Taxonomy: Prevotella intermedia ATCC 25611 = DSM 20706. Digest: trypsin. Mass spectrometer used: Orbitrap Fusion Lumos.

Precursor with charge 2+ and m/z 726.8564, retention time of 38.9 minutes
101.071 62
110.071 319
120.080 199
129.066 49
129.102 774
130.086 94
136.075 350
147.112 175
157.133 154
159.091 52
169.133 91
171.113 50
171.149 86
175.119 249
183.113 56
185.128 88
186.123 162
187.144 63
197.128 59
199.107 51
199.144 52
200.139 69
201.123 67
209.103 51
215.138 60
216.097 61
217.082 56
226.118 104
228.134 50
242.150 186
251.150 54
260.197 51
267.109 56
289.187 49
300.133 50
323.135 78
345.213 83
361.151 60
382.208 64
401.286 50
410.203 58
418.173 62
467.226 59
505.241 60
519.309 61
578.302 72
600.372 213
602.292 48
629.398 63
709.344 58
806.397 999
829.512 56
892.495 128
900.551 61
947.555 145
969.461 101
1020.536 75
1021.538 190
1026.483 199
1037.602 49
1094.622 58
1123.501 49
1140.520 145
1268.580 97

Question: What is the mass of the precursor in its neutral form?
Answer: Computed: 1451.698 Da. Method: (m/z − 1.00728) × 2.

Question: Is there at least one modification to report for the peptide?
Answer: No modification to report.

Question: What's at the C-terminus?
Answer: Arginine (R)

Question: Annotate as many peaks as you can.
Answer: int. GA-CO at 101.071; Imm-F at 120.080; int. GA at 129.066; Imm-Y at 136.075; a2 at 157.133; int. LG at 171.113; y1 at 175.119; b2 at 185.128; b3 at 242.150; b5-NH3 at 410.203; b6-NH3 at 467.226; y5 at 578.302; y6 at 709.344; y7 at 806.397; y8 at 969.461; y9 at 1026.483; y10-NH3 at 1123.501; y10 at 1140.520; y12 at 1268.580

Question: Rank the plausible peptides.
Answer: ALGANGYPMAAFNR
Posterior probability: 99%

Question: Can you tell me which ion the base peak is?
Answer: The ion at m/z 806.397 is y7, corresponding to the last 7 residues (PMAAFNR), charge 1+.

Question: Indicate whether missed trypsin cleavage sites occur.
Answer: Missed sites: 0.